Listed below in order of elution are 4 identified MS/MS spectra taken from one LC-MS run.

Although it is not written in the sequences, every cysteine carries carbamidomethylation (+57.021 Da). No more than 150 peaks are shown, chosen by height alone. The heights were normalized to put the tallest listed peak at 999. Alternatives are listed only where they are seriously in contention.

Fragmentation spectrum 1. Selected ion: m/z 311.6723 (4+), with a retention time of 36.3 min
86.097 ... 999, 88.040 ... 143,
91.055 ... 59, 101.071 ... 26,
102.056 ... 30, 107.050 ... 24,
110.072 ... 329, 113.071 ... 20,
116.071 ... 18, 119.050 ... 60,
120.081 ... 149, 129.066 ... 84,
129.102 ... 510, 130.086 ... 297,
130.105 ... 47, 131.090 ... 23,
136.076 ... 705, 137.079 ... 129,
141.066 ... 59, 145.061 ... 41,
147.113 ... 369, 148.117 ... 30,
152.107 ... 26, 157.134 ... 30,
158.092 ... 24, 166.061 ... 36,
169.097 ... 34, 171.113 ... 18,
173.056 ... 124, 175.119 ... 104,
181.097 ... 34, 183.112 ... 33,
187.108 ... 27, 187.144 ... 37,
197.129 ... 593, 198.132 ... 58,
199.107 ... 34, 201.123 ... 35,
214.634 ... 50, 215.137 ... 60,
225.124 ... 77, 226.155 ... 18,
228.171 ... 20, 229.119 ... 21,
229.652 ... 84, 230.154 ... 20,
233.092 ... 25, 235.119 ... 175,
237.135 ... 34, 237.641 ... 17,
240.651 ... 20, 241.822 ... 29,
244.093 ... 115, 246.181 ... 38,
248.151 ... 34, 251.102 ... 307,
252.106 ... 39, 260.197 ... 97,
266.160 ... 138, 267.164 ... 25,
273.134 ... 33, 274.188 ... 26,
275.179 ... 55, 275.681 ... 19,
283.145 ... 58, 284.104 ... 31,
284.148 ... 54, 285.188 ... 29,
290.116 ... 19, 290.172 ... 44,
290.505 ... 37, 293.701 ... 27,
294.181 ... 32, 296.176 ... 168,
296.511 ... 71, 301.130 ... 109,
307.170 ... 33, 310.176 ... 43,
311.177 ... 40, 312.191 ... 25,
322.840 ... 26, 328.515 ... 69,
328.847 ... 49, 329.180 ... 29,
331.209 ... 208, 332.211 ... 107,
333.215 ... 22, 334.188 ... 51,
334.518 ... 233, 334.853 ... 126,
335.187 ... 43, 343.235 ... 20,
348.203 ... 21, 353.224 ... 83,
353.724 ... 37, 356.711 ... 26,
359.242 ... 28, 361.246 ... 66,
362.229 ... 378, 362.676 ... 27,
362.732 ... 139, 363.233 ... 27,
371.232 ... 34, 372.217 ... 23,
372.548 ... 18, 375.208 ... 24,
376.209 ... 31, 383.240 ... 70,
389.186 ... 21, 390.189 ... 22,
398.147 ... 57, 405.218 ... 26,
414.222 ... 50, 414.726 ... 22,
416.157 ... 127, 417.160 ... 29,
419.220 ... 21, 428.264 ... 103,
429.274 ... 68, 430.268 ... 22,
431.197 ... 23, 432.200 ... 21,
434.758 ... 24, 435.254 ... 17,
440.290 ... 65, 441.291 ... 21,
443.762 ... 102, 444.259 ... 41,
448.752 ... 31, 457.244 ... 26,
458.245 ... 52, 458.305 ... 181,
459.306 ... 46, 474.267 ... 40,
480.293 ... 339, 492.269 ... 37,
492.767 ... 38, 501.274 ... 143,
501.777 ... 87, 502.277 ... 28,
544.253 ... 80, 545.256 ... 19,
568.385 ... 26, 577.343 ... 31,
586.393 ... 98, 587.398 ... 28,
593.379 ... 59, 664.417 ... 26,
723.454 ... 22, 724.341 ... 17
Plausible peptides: {"ELDYHKPTIK": "near certain, 99%"}
Formula: C57H90N14O17; Precursor error: -0.6 ppm; Source protein: Carboxy-processing protease (PBR_0012, D8DXI2); Precursor neutral mass: 1242.660 Da
Labelled peaks: y_1 at 147.113, y_2 at 260.197, y_3 at 361.246, y_4^2+ at 229.652, y_5 at 586.393, y_5^2+ at 293.701, y_6 at 723.454, y_6^2+ at 362.229, y_6^3+ at 241.822, y_7^2+ at 443.762, y_7^3+ at 296.176, y_8^2+ at 501.274, y_8^3+ at 334.518, y_9^3+ at 372.217, y_1-18 at 129.102, y_1-17 at 130.086, y_3-18 at 343.235, y_4-18 at 440.290, y_5-18 at 568.385, y_5-17^2+ at 285.188, y_6-18^2+ at 353.224, y_7-18^2+ at 434.758, y_7-17^2+ at 435.254, y_8-18^2+ at 492.269, y_8-17^2+ at 492.767, b_2-18 at 225.124, a_1 at 102.056, a_2 at 215.137, parent-18^4+ at 307.170, int PT-28 at 171.113, int PT-18 at 181.097, int PT at 199.107, int LD-28 at 201.123, int KP at 226.155, int LD at 229.119, int HK at 266.160, int YH-28 at 273.134, int PTI-18 at 294.181, int YH at 301.130, int PTI at 312.191, int DYH at 416.157, int DYHK at 544.253, imm(L/I) at 86.097, imm(D) at 88.040, imm(H) at 110.072, imm(Y) at 136.076, y_1-18 isotope at 130.105, y_1-17 isotope at 131.090, imm(Y) isotope at 137.079, y_1 isotope at 148.117, y_4^2+ isotope at 230.154, int HK isotope at 267.164, y_7^3+ isotope at 296.511, y_8^3+ isotope at 334.853, y_8^3+ 2nd isotope at 335.187, y_6-18^2+ isotope at 353.724, y_6^2+ isotope at 362.732, y_6^2+ 2nd isotope at 363.233, y_9^3+ isotope at 372.548, int DYH isotope at 417.160, y_4-18 isotope at 441.291, y_7^2+ isotope at 444.259, y_8^2+ isotope at 501.777, y_8^2+ 2nd isotope at 502.277, int DYHK isotope at 545.256, y_5 isotope at 587.398
Likely interfering peptide: VDGALPHVK [z=3] - y_2 at 246.181, y_3 at 383.240, y_4 at 480.293, y_5 at 593.379, y_6 at 664.417

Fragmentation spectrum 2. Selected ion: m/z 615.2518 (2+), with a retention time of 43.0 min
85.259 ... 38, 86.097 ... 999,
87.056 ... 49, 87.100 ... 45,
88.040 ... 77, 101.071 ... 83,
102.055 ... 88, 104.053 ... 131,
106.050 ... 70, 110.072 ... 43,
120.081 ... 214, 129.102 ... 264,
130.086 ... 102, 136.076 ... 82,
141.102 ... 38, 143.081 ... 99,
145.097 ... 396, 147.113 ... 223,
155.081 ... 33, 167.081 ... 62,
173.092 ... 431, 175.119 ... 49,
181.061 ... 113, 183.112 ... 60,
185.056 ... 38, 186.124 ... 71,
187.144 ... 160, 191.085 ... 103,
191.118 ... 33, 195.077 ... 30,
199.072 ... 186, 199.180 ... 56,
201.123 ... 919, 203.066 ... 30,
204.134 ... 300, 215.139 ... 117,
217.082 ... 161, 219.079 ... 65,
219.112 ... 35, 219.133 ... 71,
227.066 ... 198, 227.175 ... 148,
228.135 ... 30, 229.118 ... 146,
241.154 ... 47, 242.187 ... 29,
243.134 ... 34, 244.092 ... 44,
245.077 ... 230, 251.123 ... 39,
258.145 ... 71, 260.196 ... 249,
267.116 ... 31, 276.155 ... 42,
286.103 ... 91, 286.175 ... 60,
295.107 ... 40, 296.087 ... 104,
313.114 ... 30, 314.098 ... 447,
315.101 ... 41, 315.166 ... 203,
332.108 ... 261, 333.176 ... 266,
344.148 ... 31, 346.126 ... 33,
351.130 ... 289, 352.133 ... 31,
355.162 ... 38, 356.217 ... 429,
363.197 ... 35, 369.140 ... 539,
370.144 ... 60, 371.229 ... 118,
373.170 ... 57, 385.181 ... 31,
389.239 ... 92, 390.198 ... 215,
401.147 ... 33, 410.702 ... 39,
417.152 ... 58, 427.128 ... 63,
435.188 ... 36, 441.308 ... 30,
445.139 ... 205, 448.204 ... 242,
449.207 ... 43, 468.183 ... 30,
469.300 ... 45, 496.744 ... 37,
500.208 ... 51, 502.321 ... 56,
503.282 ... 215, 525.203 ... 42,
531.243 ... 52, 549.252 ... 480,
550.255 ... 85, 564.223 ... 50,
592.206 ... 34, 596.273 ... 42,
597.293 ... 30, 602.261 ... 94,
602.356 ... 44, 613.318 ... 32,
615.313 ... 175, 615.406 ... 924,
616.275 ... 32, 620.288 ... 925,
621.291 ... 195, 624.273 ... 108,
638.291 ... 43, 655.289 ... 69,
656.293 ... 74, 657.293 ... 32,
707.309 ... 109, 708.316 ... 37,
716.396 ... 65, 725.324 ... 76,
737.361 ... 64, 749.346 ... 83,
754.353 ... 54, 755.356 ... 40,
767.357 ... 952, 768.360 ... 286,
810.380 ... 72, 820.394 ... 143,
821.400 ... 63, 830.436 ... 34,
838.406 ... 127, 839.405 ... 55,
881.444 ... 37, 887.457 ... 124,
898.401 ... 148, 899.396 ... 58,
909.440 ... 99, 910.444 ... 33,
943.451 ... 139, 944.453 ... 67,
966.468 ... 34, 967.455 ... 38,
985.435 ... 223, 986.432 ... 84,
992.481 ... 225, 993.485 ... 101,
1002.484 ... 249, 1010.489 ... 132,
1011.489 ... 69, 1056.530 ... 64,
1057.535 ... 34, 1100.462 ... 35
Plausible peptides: {"EDSMFATDEGK": "near certain, 99%"}
Formula: C50H76N12O22S; Precursor error: -2.2 ppm; Source protein: 6,7-dihydropteridine reductase (PBR_2298, D8DU33); Precursor neutral mass: 1228.489 Da
Labelled peaks: y_1 at 147.113, y_2 at 204.134, y_3 at 333.176, y_4 at 448.204, y_5 at 549.252, y_6 at 620.288, y_7 at 767.357, y_8 at 898.401, y_9 at 985.435, y_10 at 1100.462, b_2 at 245.077, b_3 at 332.108, y_1-18 at 129.102, y_1-17 at 130.086, y_2-18 at 186.124, y_3-18 at 315.166, y_5-18 at 531.243, y_7-18 at 749.346, b_2-18 at 227.066, b_3-18 at 314.098, b_4-18 at 445.139, b_5-18 at 592.206, a_1 at 102.055, a_2 at 217.082, int TDE at 346.126, int FATD at 435.188, imm(D) at 88.040, imm(M) at 104.053, imm(F) at 120.081, b_3-18 isotope at 315.101, y_4 isotope at 449.207, y_5 isotope at 550.255, y_6 isotope at 621.291, y_7 isotope at 768.360, y_9 isotope at 986.432
Likely interfering peptide: DLDGNNVINEK [z=2] - b_2 at 229.118, y_2 at 276.155, b_3 at 344.148, y_3 at 390.198, y_4 at 503.282, y_6 at 716.396, y_7 at 830.436, y_8 at 887.457, y_9 at 1002.484

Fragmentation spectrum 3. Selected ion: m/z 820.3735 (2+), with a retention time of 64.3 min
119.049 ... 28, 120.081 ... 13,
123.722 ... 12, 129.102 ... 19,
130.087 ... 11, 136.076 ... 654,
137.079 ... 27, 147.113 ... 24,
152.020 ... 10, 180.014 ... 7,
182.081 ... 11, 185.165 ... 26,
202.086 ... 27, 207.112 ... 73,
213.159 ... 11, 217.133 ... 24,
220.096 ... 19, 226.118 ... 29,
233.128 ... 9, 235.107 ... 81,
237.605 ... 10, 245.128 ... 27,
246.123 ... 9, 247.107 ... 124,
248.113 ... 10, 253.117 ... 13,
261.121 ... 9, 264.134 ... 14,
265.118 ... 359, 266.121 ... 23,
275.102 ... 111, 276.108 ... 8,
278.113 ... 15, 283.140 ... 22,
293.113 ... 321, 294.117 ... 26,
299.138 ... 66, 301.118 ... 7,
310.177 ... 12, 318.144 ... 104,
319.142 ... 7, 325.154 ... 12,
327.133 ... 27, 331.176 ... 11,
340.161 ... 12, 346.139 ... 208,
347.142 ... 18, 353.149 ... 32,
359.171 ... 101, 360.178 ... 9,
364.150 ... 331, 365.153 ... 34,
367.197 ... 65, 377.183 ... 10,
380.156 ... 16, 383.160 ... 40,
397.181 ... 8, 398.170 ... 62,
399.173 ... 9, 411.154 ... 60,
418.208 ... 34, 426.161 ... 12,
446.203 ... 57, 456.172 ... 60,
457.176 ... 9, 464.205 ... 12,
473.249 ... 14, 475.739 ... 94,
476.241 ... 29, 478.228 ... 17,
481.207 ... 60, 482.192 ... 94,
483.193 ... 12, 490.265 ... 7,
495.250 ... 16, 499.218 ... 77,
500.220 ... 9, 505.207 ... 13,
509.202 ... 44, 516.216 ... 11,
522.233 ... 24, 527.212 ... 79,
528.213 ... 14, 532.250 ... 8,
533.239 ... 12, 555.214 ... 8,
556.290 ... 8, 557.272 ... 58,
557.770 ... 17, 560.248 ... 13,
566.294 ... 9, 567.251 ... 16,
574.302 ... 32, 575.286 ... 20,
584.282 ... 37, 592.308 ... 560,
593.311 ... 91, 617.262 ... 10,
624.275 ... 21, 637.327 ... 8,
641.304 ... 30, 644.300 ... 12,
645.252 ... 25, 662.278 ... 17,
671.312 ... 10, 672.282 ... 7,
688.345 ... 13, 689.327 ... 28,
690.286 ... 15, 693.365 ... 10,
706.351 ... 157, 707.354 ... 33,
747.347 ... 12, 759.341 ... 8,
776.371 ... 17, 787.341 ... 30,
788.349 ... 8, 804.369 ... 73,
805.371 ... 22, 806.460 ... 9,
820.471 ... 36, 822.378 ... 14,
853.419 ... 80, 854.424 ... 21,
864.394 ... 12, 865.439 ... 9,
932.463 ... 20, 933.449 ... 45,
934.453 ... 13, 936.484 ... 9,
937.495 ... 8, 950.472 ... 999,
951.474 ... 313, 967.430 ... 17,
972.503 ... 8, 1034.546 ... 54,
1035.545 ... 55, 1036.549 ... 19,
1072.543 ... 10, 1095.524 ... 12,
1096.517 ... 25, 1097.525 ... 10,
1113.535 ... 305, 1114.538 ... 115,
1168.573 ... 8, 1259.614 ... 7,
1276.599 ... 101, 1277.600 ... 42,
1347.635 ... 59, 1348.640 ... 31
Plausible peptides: {"EYAYYPFNPQGYK": "near certain, 99%"}
Formula: C80H102N16O22; Precursor error: -1.8 ppm; Source protein: Galactokinase (galK, D8DYQ9); Precursor neutral mass: 1638.732 Da
Labelled peaks: y_1 at 147.113, y_2 at 310.177, y_3 at 367.197, y_5 at 592.308, y_6 at 706.351, y_7 at 853.419, y_8 at 950.472, y_8^2+ at 475.739, y_9 at 1113.535, y_9^2+ at 557.272, y_10 at 1276.599, y_11 at 1347.635, b_2 at 293.113, b_3 at 364.150, b_4 at 527.212, y_1-18 at 129.102, y_1-17 at 130.087, y_4-17 at 478.228, y_5-17 at 575.286, y_6-17 at 689.327, y_8-17 at 933.449, y_9-17 at 1096.517, y_12-17^2+ at 747.347, b_2-18 at 275.102, b_3-18 at 346.139, b_4-18 at 509.202, a_2 at 265.118, a_4 at 499.218, int YA-28 at 207.112, int PF-28 at 217.133, int PQ at 226.118, int YP-28 at 233.128, int YA at 235.107, int PF at 245.128, int YP at 261.121, int PQG at 283.140, int YY-28 at 299.138, int YY at 327.133, int NPQ at 340.161, int PFN at 359.171, int NPQG at 397.181, int YAY at 398.170, int PQGY at 446.203, int YPFN at 522.233, int PFNPQ at 584.282, int PFNPQG at 641.304, imm(F) at 120.081, imm(Y) at 136.076, imm(Y) isotope at 137.079, a_2 isotope at 266.121, b_2-18 isotope at 276.108, b_2 isotope at 294.117, b_3-18 isotope at 347.142, b_3 isotope at 365.153, int YAY isotope at 399.173, y_8^2+ isotope at 476.241, a_4 isotope at 500.220, b_4 isotope at 528.213, y_9^2+ isotope at 557.770, y_5 isotope at 593.311, y_6 isotope at 707.354, y_7 isotope at 854.424, y_8-17 isotope at 934.453, y_8 isotope at 951.474, y_9-17 isotope at 1097.525, y_9 isotope at 1114.538, y_10 isotope at 1277.600, y_11 isotope at 1348.640
Likely interfering peptide: VIEETMADIAGQYKA [z=2] - b_2 at 213.159, y_5 at 566.294, y_6 at 637.327, y_8 at 865.439, y_11 at 1168.573

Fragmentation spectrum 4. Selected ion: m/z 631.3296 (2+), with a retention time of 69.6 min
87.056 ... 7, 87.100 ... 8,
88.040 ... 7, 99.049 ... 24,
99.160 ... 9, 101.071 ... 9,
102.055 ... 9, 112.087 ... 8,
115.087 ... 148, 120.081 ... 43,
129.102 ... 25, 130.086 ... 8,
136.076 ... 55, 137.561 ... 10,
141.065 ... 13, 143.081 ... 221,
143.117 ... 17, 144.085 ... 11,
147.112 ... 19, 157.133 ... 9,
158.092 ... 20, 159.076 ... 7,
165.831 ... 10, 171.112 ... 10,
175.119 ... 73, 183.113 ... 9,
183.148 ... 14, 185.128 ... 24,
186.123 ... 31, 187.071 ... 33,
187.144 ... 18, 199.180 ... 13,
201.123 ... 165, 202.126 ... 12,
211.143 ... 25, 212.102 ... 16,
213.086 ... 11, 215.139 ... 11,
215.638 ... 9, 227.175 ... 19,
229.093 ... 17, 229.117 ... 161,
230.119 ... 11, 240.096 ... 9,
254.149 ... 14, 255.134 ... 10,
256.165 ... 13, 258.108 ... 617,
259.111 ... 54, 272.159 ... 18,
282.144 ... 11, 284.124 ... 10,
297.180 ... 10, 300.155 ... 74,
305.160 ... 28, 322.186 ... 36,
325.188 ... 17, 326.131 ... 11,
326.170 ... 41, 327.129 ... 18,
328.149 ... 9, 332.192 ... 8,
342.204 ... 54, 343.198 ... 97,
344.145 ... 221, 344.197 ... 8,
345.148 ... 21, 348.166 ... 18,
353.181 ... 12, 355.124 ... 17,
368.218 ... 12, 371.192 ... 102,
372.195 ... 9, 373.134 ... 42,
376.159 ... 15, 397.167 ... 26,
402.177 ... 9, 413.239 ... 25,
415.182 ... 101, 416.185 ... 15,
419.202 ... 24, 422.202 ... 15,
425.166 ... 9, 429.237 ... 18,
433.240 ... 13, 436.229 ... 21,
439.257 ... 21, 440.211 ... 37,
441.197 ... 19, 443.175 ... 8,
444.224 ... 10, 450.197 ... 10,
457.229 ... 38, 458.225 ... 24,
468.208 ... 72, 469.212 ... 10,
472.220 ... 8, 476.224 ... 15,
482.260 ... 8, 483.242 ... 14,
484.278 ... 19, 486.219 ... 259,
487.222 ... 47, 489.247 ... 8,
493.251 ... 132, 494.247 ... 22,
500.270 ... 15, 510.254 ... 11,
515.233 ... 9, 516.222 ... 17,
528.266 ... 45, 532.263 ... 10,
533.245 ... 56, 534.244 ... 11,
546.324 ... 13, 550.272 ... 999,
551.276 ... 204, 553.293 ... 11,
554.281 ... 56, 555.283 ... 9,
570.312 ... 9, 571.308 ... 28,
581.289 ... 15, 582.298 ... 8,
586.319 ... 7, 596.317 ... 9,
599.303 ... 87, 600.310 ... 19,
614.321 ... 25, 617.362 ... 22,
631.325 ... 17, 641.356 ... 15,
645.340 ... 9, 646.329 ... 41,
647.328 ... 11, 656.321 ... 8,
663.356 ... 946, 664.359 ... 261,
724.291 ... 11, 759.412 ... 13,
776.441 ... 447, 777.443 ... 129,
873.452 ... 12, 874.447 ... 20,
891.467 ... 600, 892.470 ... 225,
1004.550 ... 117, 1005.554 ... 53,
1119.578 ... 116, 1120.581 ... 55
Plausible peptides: {"AADLDILGGNFR": "near certain, 99%"}
Formula: C55H88N16O18; Precursor error: -1.3 ppm; Source protein: Probable periplasmic serine endoprotease DegP-like (htrA, D8DWJ3); Precursor neutral mass: 1260.645 Da
Labelled peaks: y_1 at 175.119, y_2 at 322.186, y_3 at 436.229, y_4 at 493.251, y_5 at 550.272, y_6 at 663.356, y_7 at 776.441, y_8 at 891.467, y_9 at 1004.550, y_10 at 1119.578, b_2 at 143.081, b_3 at 258.108, b_4 at 371.192, b_5 at 486.219, b_6 at 599.303, y_1-17 at 158.092, y_2-17 at 305.160, y_3-17 at 419.202, y_4-17 at 476.224, y_5-17 at 533.245, y_6-17 at 646.329, y_7-17 at 759.412, y_8-18 at 873.452, y_8-17 at 874.447, b_3-18 at 240.096, b_4-18 at 353.181, b_5-18 at 468.208, b_6-18 at 581.289, a_2 at 115.087, a_4 at 343.198, a_5 at 458.225, a_6 at 571.308, parent^2+ at 631.325, int LG-28 at 143.117, int AD-28 at 159.076, int LG at 171.112, int AD at 187.071, int IL-28 at 199.180, int DL-28 at 201.123, int IL at 227.175, int GGN at 229.093, int DL at 229.117, int ADL at 300.155, int LDI at 342.204, int DLD at 344.145, int GGNF at 376.159, int ADLD at 415.182, int DLDI at 457.229, imm(N) at 87.056, imm(D) at 88.040, imm(R-17) at 112.087, imm(F) at 120.081, b_2 isotope at 144.085, int DL-28 isotope at 202.126, int DL isotope at 230.119, b_3 isotope at 259.111, int DLD isotope at 345.148, b_4 isotope at 372.195, int ADLD isotope at 416.185, b_5-18 isotope at 469.212, b_5 isotope at 487.222, y_5-17 isotope at 534.244, y_5 isotope at 551.276, b_6-18 isotope at 582.298, b_6 isotope at 600.310, y_6-17 isotope at 647.328, y_6 isotope at 664.359, y_7 isotope at 777.443, y_8 isotope at 892.470, y_9 isotope at 1005.554, y_10 isotope at 1120.581

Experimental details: Origin (species): Segatella baroniae B14. The sample: strain: B14; material: cells; medium: M2-B. Protease: trypsin. Run on Q Exactive HF, fragmented with HCD.